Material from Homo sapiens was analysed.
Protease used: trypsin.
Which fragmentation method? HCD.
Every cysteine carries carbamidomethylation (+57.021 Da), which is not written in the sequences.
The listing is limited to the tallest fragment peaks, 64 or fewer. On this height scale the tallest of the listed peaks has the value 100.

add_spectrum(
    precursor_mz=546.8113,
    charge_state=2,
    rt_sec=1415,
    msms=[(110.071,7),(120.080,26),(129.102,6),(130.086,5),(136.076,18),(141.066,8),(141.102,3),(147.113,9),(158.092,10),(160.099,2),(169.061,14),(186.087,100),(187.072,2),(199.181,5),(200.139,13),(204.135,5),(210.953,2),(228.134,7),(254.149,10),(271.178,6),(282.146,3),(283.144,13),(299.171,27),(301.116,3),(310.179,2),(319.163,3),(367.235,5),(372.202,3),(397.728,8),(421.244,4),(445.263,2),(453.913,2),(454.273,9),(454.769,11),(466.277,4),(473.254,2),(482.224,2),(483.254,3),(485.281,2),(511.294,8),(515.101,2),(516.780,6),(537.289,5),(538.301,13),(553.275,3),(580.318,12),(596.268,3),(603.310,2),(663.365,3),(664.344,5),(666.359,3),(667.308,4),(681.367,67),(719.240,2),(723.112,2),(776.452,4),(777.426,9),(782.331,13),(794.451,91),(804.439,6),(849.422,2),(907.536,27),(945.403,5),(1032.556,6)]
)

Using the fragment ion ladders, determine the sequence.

The 2+ precursor ion, m/z 546.8113, has neutral mass 1091.608 Da.

y series, read from the C-terminus, starting from water plus a proton (19.018):
y1 147.113: +128.095 = K
y2 310.179: +163.066 = Y
y3 466.277: +156.098 = R
y4 580.318: +114.041 = N
y5 681.367: +101.049 = T
y6 794.451: +113.084 = L/I
y7 907.536: +113.085 = L/I
Difference between MH+ and the last y ion: 185.08 = a mass that would fit A + N, or G + Q

b ladder, starting at 1.007 for a proton, read from the N-terminus:
b2 186.087: +185.080 = a mass that would fit A + N, or G + Q
b3 299.171: +113.084 = L/I

Together the steps give [gap 185.080]LLTNRYK, with each open stretch written as its mass. Any L could be I.

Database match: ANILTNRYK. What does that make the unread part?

185.080 Da is AN, whose residues add up to 185.080.
Whole peptide: calculated 1091.609 Da, measured 1091.608.

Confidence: high
Fragment assignments:
129.102: y1-H2O
130.086: y1-NH3
136.076: immonium Y
147.113: y1
158.092: a2
169.061: b2-NH3
186.087: b2
200.139: int(NI-CO)
228.134: int(NI)
271.178: a3
282.146: b3-NH3
299.171: b3
310.179: y2
397.728: y6 2+
445.263: y7-H2O 2+
454.273: y7 2+
466.277: y3
485.281: int(LTNR)
511.294: y8 2+
538.301: precursor-NH3 2+
580.318: y4
664.344: y5-NH3
681.367: y5
777.426: y6-NH3
794.451: y6
907.536: y7